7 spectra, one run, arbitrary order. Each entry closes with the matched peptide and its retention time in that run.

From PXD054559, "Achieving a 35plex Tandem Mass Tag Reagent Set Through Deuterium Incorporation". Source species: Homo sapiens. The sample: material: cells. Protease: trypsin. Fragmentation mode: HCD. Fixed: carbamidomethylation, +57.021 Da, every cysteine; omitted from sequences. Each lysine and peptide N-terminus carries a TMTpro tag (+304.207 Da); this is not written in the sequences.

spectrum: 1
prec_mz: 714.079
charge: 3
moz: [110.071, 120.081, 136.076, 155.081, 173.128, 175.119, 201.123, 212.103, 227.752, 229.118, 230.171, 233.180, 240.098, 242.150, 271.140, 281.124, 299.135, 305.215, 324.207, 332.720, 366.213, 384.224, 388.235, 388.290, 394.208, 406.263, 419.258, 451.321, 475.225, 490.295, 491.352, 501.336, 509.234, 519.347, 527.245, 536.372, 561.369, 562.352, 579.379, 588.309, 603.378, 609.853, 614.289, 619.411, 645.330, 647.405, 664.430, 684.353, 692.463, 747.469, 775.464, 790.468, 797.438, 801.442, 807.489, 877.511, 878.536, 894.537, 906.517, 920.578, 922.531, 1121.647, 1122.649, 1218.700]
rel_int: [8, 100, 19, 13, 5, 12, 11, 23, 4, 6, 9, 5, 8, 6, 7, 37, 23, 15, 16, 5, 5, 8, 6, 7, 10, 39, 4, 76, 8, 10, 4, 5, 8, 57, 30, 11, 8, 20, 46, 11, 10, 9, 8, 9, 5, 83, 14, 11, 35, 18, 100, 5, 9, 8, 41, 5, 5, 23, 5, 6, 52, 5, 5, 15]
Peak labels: 451.321 [y1], 579.379 [y2], 692.463 [y3], 807.489 [y4], 920.578 [y5], 1121.647 [y8], 1218.700 [y9], 609.853 [y9^2+], 406.263 [b1], 519.347 [b2], 647.405 [b3], 775.464 [b4], 922.531 [b5], 561.369 [y2-H2O], 562.352 [y2-NH3], 790.468 [y4-NH3], 501.336 [b2-H2O], 491.352 [a2], 619.411 [a3], 747.469 [a4], 894.537 [a5], 155.081 [internal PG], 173.128 [internal SI-CO], 201.123 [internal SI], 212.103 [internal PGG], 229.118 [internal ID], 242.150 [internal LQ], 299.135 [internal PGGS], 527.245 [internal PGGSID], 120.081 [immonium F], 305.215 [intact tag], 1122.649 [y8 13C]
Leading candidate: TLQQFPGGSIDLQK
How sure: 99%
RT: 67.0 min

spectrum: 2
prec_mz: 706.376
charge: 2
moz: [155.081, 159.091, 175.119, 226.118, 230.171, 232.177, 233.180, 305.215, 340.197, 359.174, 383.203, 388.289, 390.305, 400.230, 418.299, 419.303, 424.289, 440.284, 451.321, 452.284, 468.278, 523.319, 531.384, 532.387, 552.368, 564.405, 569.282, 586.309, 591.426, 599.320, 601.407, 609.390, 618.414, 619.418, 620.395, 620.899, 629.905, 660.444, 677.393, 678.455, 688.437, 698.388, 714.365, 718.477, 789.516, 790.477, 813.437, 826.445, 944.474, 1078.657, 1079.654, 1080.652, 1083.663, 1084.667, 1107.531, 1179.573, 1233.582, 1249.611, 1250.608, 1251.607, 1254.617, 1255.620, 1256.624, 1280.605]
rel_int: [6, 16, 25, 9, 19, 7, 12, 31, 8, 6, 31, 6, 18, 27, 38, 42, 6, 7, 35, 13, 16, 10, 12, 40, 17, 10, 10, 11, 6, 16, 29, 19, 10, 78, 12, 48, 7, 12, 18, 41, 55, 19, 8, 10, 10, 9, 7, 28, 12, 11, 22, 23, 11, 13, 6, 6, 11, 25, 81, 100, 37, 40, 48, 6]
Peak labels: 175.119 [y1], 400.230 [y4], 586.309 [y5], 714.365 [y6], 813.437 [y7], 944.474 [y8], 468.278 [b1], 599.320 [b2], 698.388 [b3], 826.445 [b4], 383.203 [y4-NH3], 569.282 [y5-NH3], 440.284 [a1], 159.091 [immonium W], 305.215 [intact tag]
Leading candidate: YMVQWPGAR
How sure: 99%
RT: 55.1 min

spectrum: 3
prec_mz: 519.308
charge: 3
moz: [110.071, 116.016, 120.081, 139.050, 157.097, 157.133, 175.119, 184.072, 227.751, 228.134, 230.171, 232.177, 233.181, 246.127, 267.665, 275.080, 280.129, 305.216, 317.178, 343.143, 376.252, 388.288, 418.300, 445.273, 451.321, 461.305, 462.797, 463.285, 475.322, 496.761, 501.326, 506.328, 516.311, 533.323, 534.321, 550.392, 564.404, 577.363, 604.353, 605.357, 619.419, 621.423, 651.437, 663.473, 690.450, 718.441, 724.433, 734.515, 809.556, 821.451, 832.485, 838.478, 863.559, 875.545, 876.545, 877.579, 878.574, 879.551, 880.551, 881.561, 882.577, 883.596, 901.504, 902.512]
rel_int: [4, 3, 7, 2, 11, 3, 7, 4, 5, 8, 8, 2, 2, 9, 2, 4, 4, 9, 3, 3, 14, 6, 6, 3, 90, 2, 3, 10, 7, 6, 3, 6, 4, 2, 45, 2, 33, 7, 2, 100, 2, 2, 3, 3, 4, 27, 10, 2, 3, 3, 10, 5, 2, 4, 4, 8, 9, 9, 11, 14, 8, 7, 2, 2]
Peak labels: 451.321 [y1], 564.404 [y2], 724.433 [y3], 838.478 [y4], 376.252 [b1], 463.285 [b2], 534.321 [b3], 605.357 [b4], 718.441 [b5], 832.485 [b6], 821.451 [y4-NH3], 445.273 [b2-H2O], 516.311 [b3-H2O], 506.328 [a3], 577.363 [a4], 690.450 [a5], 228.134 [internal LN], 275.080 [internal NC], 305.216 [intact tag]
Leading candidate: ASAALNCLK
How sure: 99%
RT: 44.7 min

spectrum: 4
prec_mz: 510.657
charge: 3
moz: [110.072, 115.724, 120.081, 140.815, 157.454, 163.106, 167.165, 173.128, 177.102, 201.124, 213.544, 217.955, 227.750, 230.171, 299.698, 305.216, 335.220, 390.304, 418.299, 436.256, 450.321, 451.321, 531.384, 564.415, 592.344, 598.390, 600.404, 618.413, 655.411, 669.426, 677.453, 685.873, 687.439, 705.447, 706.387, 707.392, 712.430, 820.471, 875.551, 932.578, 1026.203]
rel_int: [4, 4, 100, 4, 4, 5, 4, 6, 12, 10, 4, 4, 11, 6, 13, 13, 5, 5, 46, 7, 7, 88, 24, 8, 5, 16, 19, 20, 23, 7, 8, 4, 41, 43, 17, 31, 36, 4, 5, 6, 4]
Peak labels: 451.321 [y1], 598.390 [y2], 299.698 [y2^2+], 655.411 [y3], 712.430 [y4], 418.299 [b1], 531.384 [b2], 618.413 [b3], 705.447 [b4], 875.551 [b6], 932.578 [b7], 600.404 [b3-H2O], 687.439 [b4-H2O], 390.304 [a1], 677.453 [a4], 173.128 [internal LS-CO], 201.124 [internal LS], 120.081 [immonium F], 305.216 [intact tag]
Leading candidate: LLSSLGGFK
How sure: 99%
RT: 85.2 min

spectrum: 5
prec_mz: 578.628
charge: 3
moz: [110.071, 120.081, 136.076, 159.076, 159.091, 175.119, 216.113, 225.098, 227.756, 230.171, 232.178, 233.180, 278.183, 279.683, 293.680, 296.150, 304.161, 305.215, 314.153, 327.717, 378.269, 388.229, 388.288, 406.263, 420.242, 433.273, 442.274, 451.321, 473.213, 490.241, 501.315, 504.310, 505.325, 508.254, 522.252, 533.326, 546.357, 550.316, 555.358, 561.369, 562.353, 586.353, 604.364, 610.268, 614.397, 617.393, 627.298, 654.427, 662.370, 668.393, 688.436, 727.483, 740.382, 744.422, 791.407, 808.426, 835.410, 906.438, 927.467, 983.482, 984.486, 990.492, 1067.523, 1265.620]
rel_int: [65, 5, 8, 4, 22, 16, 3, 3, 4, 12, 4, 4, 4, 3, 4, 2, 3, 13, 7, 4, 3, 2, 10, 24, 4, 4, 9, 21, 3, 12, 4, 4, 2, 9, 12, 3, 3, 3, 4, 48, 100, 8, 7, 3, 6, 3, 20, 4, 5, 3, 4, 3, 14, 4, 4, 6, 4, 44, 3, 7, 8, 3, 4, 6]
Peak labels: 175.119 [y1], 304.161 [y2], 490.241 [y3], 627.298 [y4], 314.153 [y4^2+], 740.382 [y5], 983.482 [y7], 406.263 [b1], 604.364 [b3], 808.426 [b5], 473.213 [y3-NH3], 610.268 [y4-NH3], 586.353 [b3-H2O], 744.422 [b5-CH4SO], 378.269 [a1], 110.071 [immonium H], 159.091 [immonium W], 305.215 [intact tag], 984.486 [y7 13C]
Leading candidate: TPTM(ox)GWLHWER
How sure: 99%
Probably mixed in: QATDDATLLIVNR [z=3] - 388.229 [y3], 501.315 [y4], 504.310 [b2], 614.397 [y5], 727.483 [y6], 835.410 [b5]
RT: 53.1 min

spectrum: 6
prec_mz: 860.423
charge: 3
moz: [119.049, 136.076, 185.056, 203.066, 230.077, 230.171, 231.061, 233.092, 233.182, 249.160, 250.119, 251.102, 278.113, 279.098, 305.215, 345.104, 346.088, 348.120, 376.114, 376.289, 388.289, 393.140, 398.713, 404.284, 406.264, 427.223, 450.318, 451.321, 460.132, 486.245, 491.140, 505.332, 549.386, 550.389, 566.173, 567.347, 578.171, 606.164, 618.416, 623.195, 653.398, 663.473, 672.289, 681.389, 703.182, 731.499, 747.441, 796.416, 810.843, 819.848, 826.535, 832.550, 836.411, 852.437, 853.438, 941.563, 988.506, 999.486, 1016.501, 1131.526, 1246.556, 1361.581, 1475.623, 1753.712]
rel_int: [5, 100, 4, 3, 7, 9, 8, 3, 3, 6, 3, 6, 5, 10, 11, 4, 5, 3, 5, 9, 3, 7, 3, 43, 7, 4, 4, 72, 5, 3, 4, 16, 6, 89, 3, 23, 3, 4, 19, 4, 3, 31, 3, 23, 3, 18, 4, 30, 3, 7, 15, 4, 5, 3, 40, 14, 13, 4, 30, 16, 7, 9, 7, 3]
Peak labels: 451.321 [y1], 550.389 [y2], 663.473 [y3], 826.535 [y4], 941.563 [y5], 404.284 [b1], 567.347 [b2], 681.389 [b3], 796.416 [b4], 853.438 [b5], 1016.501 [b6], 1131.526 [b7], 1246.556 [b8], 1361.581 [b9], 1475.623 [b10], 1753.712 [b12], 836.411 [b5-NH3], 376.289 [a1], 653.398 [a3], 988.506 [a6], 203.066 [internal DD-CO], 230.077 [internal ND], 231.061 [internal DD], 250.119 [internal YN-CO], 251.102 [internal YD-CO], 278.113 [internal YN], 279.098 [internal YD], 345.104 [internal DDN], 346.088 [internal DDD], 393.140 [internal YND], 460.132 [internal DDDN], 136.076 [immonium Y], 305.215 [intact tag]
Leading candidate: VYNDGYDDDNYDYIVK
How sure: 99%
RT: 61.7 min

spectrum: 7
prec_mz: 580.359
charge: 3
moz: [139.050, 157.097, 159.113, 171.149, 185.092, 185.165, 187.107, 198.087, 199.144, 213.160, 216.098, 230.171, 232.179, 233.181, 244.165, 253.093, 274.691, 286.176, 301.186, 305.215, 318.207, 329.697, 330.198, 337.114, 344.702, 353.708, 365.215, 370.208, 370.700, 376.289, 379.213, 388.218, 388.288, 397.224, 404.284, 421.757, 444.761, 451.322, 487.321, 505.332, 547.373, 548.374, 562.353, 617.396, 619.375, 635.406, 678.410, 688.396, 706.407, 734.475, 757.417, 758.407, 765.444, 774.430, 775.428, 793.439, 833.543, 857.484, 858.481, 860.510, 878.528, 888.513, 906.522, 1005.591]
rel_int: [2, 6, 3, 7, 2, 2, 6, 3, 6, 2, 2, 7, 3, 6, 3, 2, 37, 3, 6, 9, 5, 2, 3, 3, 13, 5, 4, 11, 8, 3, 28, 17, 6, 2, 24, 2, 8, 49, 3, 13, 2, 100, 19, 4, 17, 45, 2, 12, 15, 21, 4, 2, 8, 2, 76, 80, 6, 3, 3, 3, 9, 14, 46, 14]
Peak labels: 451.322 [y1], 548.374 [y2], 274.691 [y2^2+], 635.406 [y3], 318.207 [y3^2+], 734.475 [y4], 833.543 [y5], 404.284 [b1], 505.332 [b2], 619.375 [b3], 706.407 [b4], 793.439 [b5], 906.522 [b6], 1005.591 [b7], 617.396 [y3-H2O], 487.321 [b2-H2O], 688.396 [b4-H2O], 775.428 [b5-H2O], 888.513 [b6-H2O], 376.289 [a1], 678.410 [a4], 765.444 [a5], 878.528 [a6], 157.097 [internal SP-CO], 159.113 [internal VS-CO], 171.149 [internal VV-CO], 185.092 [internal SP], 185.165 [internal IV-CO], 187.107 [internal VS], 198.087 [internal TN-H2O], 199.144 [internal VV], 213.160 [internal IV], 216.098 [internal TN], 286.176 [internal VVS], 305.215 [intact tag]
Leading candidate: VTNSSIVVSPK
How sure: 99%
RT: 44.7 min